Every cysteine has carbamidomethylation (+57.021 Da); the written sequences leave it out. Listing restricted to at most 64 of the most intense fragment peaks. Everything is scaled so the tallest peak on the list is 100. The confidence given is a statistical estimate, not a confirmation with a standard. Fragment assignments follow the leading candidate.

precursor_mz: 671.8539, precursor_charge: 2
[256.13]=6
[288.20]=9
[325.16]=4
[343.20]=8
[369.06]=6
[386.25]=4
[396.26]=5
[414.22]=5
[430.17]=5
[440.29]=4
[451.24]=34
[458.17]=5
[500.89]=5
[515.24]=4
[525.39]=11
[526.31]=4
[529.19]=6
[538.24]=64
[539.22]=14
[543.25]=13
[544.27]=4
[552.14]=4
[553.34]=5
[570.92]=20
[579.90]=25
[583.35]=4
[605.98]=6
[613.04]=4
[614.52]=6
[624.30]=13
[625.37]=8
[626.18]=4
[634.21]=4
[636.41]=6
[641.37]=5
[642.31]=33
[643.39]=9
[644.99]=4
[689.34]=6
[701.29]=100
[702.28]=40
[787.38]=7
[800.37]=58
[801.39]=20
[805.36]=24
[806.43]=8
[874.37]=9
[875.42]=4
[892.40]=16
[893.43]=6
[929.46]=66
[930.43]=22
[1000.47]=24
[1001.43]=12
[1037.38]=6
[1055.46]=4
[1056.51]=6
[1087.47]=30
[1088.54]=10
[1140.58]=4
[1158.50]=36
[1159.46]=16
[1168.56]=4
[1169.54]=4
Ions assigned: 701.29: y5, 929.46: y7, 538.24: y4, 800.37: y6, 702.28: y5 isotope, 1158.50: y10, 451.24: y3, 642.31: b7, 1087.47: y9, 579.90: y10^2, 805.36: b8, 1000.47: y8, 930.43: y7 isotope, 801.39: y6 isotope, 570.92: y10-H2O^2, 1159.46: y10 isotope, 892.40: b9, 539.22: y4 isotope, 624.30: b7-H2O, 543.25: b6, 1001.43: y8 isotope, 1088.54: y9 isotope, 288.20: y2, 643.39: b7 isotope, 874.37: b9-H2O, 343.20: b4, 806.43: b8 isotope, 787.38: b8-H2O, 1037.38: b10-H2O, 636.41: y11^2, 256.13: b3, 893.43: b9 isotope, 396.26: b5-H2O, 414.22: b5, 500.89: y8^2, 1168.56: b11, 875.42: b9-H2O isotope, 515.24: a6, 386.25: a5, 1169.54: b11 isotope, 1055.46: b10, 325.16: b4-H2O
ID: AIASAEVYSYLR [99%]
Elemental formula: C61H95N15O19 | Calculated monoisotopic mass: 1341.6929 Da | Precursor error: +0.3 ppm | Matched intensity: 88% | Species: Trypanosoma cruzi | Measured neutral mass: 1341.693 Da

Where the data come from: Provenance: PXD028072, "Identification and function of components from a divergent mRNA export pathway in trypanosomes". The sample analysed here came from Trypanosoma cruzi Dm28c. Sample conditions: strain: Dm28c; treatment: pull-down bait TcSub2. The peptides come from proteins digested with trypsin. The instrument used was LTQ Orbitrap XL ETD. Expect fragment mass errors of up to 0.5 m/z.